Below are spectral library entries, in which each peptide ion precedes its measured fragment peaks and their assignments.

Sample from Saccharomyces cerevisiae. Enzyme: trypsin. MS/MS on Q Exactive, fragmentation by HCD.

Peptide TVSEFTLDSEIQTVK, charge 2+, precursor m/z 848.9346
    120.0807		125 F immonium
    173.1279		1000 a2
    201.1223		531 b2
    217.0812		290 internal-SE
    243.1337		81 internal-EI
    279.1341		86
    347.2286		128 y3
    399.1822		119 b4-18
    461.1983		91
    475.2830		155 y4
    588.3649		91 y5
    804.4417		414 y7
    919.4692		535 y8
    1032.5515		323 y9
    1133.6045		554 y10
    1280.6700		427 y11
    1496.7528		551 y13
Posterior probability: 99%

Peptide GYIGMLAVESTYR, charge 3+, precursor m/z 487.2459
    101.1975		133
    102.0916		1000
    136.0755		731 Y immonium
    175.1183		207 y1
    193.0973		892 a2
    221.0917		145 b2
    243.1342		166
    268.0231		149
    302.1513		164 internal-IGM
    338.1790		183 y2
    361.8630		538
    370.8304		182
    388.8398		531
    406.8120		204
    469.7859		161
    526.2612		832 y4
    637.2883		178 y5-18
    655.3018		829 y5
    754.3676		197 y6
    825.4163		175 y7
Posterior probability: 99%

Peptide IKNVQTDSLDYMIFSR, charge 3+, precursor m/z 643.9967
    136.0753		490 Y immonium
    147.1122		29
    157.1331		113
    173.1282		112 internal-SL-28
    175.1187		152 y1
    185.1281		37
    186.1232		63 internal-NV-28
    199.1800		288
    201.1228		87 internal-SL
    214.1177		27 internal-NV
    217.0803		37 internal-TD
    217.1366		100
    219.1129		83
    227.1747		147
    229.1180		24 internal-LD
    235.1073		32 internal-FS
    242.1866		34 b2
    244.1648		139
    245.1237		49 y2-17
    251.1012		120 internal-DY-28
    262.1497		207 y2
    267.1154		95 internal-YM-28
    279.0969		64 internal-DY
    295.1098		64 internal-YM
    298.2122		73
    304.1129		67 internal-TDS
    316.1499		66 internal-DSL
    370.2076		66
    374.1789		35
    392.1925		73 y3-17
    409.2182		797 y3
    455.2933		55 b4
    486.2767		27
    522.3022		1000 y4
    532.2218		30
    552.7968		375
    583.3541		101 b5
    647.3143		25
    653.3421		702 y5
    725.3563		37
    733.3699		33
    762.3929		32
    799.4249		70 b7
    816.4072		520 y6
    861.4332		32
    868.4474		106 b8-18
    877.4261		99
    886.4604		124 b8
    915.4407		27
    931.4311		563 y7
    976.4978		27
    990.4981		32
    999.5409		28 b9
    1001.4827		64
    1044.5134		74 y8
    1045.5453		151
    1061.5381		155
    1096.5684		30 b10-18
    1097.5444		61 b10-17
    1104.5825		196
    1114.5688		284 b10
    1131.5486		36 y9
    1277.6492		87
    1317.6597		24
Posterior probability: 99%

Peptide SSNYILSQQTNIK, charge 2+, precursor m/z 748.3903
    129.1020		116 y1-18
    131.0703		127
    135.3230		107
    147.1120		130 y1
    250.1172		118
    289.1130		404 b3
    424.1808		399 a4
    452.1785		729 b4
    475.2841		125 y4
    520.2389		117
    818.4340		729 y7
    931.5187		1000 y8
    1044.6019		656 y9
Posterior probability: 99%

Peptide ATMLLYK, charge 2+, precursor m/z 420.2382
    70.0654		68
    71.0861		91
    72.0810		44
    74.0603		67 T immonium
    83.0603		28
    84.0444		20
    84.0811		150 K-17 immonium
    85.1012		62
    86.0968		324 L/I immonium
    100.0759		148
    104.0530		203 M immonium
    110.0596		55
    110.0708		18
    115.0495		23
    120.0806		103
    127.0864		97
    129.1020		312 y1-18
    130.0861		290 y1-17
    132.0805		48
    136.0754		279 Y immonium
    145.0967		313 a2
    147.1124		883 y1
    149.0224		73
    155.0816		17 b2-18
    157.0963		28
    159.0905		55
    165.1021		123
    166.0091		71
    173.0919		175 b2
    175.1177		28
    187.0864		91
    203.1376		17
    205.0986		51 internal-TM-28
    215.0826		20 internal-TM-18
    217.1342		62 internal-ML-28
    233.0936		24 internal-TM
    235.1058		17
    245.1312		94 internal-ML
    246.1230		344
    249.1589		19
    251.1487		83
    252.9070		23
    260.1952		22
    270.9189		43
    274.0915		18
    274.1178		320
    278.7436		18
    286.1188		52 b3-18
    292.1624		17 y2-18
    298.1531		18
    310.1747		217 y2
    333.1913		94
    340.8208		21
    358.2134		57 internal-MLL
    365.1891		54
    399.1732		18
    401.7692		50
    402.2476		1000
    402.7759		194
    423.2622		117 y3
    478.2735		16
    536.3433		130 y4
    667.3821		185 y5
    768.4264		20 y6
Posterior probability: 99%

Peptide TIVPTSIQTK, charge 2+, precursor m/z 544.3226
    86.0969		451 L/I immonium
    110.0717		43
    128.1072		244
    129.1021		133 y1-18
    136.0756		1000
    147.1125		143 y1
    169.0985		38
    187.1437		841 a2
    197.1284		49 b2-18
    210.0251		260
    215.1388		951 b2
    225.1232		142
    247.0561		56
    249.1596		835
    267.8811		39
    268.8909		117
    277.1542		137
    314.2064		121 b3
    317.2165		58
    345.1773		44
    347.8492		705
    365.8594		423
    376.2168		46 y3
    379.7119		52
    387.7202		237 y7(2+)
    432.2436		155
    450.7929		39
    463.7741		57
    468.8008		141
    481.7808		129
    519.2774		189
    525.7684		64
    576.3356		43 y5
    590.3209		60
    647.3273		59
    661.3569		52
    677.3831		68 y6
    758.4118		295
    774.4359		617 y7
    810.3997		381
    845.4410		171
    873.5018		202 y8
    874.4941		128
    923.4695		46
Posterior probability: 99%